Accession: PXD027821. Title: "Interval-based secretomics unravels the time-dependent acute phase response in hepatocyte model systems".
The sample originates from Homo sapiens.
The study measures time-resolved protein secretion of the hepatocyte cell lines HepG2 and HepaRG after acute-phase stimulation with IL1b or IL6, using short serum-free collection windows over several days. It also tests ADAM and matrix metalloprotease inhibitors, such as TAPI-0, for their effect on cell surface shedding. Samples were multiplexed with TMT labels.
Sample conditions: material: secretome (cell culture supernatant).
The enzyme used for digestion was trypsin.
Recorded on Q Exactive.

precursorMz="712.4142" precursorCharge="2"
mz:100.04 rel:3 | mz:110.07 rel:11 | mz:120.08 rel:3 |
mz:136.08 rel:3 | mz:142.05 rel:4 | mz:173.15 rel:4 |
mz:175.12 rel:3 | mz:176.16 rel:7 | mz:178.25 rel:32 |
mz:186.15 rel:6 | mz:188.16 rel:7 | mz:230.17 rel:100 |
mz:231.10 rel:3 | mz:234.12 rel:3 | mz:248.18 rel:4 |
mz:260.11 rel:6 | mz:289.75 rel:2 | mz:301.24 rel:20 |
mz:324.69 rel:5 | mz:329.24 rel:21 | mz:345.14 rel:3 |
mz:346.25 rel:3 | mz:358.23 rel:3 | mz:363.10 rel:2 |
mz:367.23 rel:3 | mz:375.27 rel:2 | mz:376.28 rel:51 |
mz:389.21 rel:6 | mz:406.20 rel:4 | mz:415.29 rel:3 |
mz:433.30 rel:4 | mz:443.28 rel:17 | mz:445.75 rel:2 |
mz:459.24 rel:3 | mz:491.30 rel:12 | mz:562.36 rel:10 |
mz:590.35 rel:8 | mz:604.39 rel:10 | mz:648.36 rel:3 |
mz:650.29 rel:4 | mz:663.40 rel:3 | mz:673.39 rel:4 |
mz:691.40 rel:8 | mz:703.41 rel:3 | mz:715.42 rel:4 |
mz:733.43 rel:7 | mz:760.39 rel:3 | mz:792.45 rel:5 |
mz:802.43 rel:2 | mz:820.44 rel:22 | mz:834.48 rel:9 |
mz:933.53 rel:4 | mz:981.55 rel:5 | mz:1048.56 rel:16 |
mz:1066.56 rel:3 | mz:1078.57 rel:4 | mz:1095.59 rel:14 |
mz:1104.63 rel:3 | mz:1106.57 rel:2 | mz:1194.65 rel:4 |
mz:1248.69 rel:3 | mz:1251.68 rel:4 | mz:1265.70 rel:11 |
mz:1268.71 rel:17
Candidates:
* [TMT6plex]-VNFTEIDK[TMT6plex]: 99%
Molecular formula: C59[13C]8H108N12[15N]2O19
Monoisotopic mass: 1422.8124 Da
Backbone bonds with an ion: 7 of 7
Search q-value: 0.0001
Taxon: Homo sapiens
Order not shown by the fragments: none
Ion assignments: Imm-F (120.08); intact tag (230.17); int. TE (231.10); a1 (301.24); b1 (329.24); y1 (376.28); a2 (415.29); b2 (443.28); y2 (491.30); a3 (562.36); b3 (590.35); y3 (604.39); b4-H2O (673.39); b4 (691.40); p-H2O 2+ (703.41); y4-H2O (715.42); y4 (733.43); a5 (792.45); b5-H2O (802.43); b5 (820.44); y5 (834.48); b6 (933.53); y6 (981.55); b7 (1048.56); y7-NH3 (1078.57); y7 (1095.59)